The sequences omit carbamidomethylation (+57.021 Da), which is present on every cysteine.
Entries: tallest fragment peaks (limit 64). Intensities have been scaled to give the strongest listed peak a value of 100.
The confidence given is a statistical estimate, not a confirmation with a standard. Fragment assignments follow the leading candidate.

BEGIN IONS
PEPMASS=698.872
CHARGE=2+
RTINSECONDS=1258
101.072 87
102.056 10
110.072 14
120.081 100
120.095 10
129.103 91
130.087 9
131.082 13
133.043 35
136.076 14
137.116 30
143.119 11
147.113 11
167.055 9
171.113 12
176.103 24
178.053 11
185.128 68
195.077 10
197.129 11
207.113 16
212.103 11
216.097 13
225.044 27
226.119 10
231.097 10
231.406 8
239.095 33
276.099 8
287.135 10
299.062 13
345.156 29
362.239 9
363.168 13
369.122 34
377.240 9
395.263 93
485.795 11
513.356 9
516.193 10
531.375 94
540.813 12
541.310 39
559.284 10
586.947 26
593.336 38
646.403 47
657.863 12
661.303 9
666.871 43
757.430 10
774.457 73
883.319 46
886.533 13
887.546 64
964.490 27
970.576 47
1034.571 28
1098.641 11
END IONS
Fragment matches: 120.08 imm(F), 531.38 y4, 395.26 y3, 101.07 imm(Q), 774.46 y6, 185.13 y1, 887.55 y7, 970.58 y8-CH4SO, 646.40 y5, 666.87 prec-CH4SO²⁺, 345.16 b3-H2O, 1034.57 y8, 207.11 a2, 363.17 b3, 1098.64 y9-CH4SO, 757.43 y6-NH3
Candidate sequences:
  FSQM(+15.99)LQDK(+8.01)PLR(+10.01), almost certain, 99%
Mods: oxidation on M4, a heavy SILAC label on K8 and a heavy SILAC label on R11 | Formula: C48[13C]12H99N11[15N]6O18S | Calculated monoisotopic mass: 1395.7299 Da | Share of listed intensity explained: 51% | Protein: Coiled-coil domain-containing protein 86 (CCDC86, Q9H6F5) | Organism: Homo sapiens | Measured neutral mass: 1395.729 Da | Order not shown by the fragments: F1-Q3, P9-L10

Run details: Origin (species): Homo sapiens. Sample conditions: strain: HEK293T; material: nuclear extract pull-down; extract: mononucleosome pull-down, in-gel digest; bait: H2AK119ub1 mononucleosome and unmodified H2A mononucleosome mixed. Cleaved with trypsin. Fragmentation by HCD; spectra measured on Q Exactive.